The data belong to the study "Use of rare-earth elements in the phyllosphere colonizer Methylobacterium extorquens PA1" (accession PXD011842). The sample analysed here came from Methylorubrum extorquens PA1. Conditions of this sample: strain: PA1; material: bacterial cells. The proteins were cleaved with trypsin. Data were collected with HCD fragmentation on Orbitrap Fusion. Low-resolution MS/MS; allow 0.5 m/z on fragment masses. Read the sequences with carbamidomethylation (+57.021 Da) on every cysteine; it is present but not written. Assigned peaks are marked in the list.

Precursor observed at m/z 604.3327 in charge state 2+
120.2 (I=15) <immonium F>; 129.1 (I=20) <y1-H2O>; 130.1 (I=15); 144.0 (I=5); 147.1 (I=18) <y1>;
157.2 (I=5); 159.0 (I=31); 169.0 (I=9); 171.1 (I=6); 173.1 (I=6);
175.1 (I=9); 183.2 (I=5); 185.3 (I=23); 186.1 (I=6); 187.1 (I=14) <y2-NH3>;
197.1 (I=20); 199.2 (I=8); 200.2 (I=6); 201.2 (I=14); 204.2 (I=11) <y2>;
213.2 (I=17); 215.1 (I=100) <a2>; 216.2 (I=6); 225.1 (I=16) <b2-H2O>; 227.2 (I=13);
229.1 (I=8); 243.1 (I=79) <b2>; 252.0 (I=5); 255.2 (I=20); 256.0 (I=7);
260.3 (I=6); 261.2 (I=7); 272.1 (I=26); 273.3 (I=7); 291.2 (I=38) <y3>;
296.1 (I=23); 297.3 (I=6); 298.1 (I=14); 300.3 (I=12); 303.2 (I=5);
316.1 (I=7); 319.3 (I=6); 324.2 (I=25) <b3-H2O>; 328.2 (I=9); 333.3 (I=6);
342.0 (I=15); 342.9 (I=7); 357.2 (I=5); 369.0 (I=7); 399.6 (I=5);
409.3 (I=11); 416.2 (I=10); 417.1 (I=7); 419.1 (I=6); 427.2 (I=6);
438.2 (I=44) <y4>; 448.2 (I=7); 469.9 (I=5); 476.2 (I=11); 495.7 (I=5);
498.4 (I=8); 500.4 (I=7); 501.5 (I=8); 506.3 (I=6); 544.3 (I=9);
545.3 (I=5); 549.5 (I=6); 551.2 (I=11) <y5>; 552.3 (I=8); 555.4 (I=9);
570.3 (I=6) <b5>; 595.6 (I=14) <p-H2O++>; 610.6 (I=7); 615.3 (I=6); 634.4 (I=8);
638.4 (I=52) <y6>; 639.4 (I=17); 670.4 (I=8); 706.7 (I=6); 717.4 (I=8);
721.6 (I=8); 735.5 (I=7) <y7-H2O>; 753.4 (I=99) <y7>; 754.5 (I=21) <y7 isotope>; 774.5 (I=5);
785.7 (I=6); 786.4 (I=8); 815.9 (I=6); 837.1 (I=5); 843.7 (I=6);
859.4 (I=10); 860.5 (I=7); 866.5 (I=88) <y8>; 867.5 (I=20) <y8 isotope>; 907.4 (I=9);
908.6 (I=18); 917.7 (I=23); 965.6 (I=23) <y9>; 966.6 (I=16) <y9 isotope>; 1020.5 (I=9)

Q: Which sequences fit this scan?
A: ELVLDSIFSGK (0.99)

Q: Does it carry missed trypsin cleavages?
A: No site was missed.

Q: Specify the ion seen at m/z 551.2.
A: m/z 551.2 = y5; the last 5 residues (IFSGK), charge 1+.